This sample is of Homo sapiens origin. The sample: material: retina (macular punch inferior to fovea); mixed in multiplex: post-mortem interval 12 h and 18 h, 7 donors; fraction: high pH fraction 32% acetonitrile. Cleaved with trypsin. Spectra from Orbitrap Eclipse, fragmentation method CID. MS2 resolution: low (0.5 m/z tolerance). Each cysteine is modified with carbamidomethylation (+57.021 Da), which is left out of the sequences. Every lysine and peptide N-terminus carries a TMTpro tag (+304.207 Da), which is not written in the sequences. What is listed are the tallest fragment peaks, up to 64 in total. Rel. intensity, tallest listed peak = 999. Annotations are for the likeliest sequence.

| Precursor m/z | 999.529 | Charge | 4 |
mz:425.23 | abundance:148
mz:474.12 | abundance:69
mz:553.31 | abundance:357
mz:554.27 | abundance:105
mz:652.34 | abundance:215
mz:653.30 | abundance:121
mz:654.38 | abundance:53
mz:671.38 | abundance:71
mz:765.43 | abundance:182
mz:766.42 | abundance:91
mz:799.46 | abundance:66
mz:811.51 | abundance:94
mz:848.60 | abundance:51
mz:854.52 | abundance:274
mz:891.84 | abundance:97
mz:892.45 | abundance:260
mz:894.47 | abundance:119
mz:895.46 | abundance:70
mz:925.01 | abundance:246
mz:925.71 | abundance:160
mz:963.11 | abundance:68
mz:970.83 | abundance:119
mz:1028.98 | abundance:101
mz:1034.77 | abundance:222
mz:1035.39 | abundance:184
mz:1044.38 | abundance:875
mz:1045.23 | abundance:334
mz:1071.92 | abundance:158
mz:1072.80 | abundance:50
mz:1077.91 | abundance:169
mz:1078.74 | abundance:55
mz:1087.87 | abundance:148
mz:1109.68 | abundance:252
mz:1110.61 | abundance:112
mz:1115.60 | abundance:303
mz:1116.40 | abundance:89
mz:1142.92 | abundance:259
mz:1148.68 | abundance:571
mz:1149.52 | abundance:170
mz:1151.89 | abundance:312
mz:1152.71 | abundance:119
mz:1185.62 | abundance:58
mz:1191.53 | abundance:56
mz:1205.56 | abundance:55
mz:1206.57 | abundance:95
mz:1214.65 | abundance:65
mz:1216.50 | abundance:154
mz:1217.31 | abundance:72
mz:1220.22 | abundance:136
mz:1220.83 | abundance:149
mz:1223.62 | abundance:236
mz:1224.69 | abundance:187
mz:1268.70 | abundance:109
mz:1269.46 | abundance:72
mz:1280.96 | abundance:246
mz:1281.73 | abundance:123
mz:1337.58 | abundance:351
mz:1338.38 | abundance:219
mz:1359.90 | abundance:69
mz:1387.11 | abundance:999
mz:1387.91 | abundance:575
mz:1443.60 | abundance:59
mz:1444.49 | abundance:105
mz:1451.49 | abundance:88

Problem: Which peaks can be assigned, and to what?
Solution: y3 = 425.23, y4 = 553.31, y4 iso1 = 554.27, y5 = 652.34, y5 iso1 = 653.30, y6 = 765.43, y6 iso1 = 766.42, y7 = 894.47, y7 iso1 = 895.46, b16++ = 970.83, y17++ = 1028.98, b17++ = 1044.38, b18++ = 1087.87, y9 = 1109.68, y9 iso1 = 1110.61, b19++ = 1151.89, y10-H2O = 1205.56, y10-NH3 = 1206.57, b20++ = 1216.50, y10 = 1223.62, y10 iso1 = 1224.69, b21++ = 1280.96, b22++ = 1337.58, b23++ = 1387.11

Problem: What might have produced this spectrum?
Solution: LSGLTSTLPDTVLSHLFSQEELVNNTELVQSYR [very strong]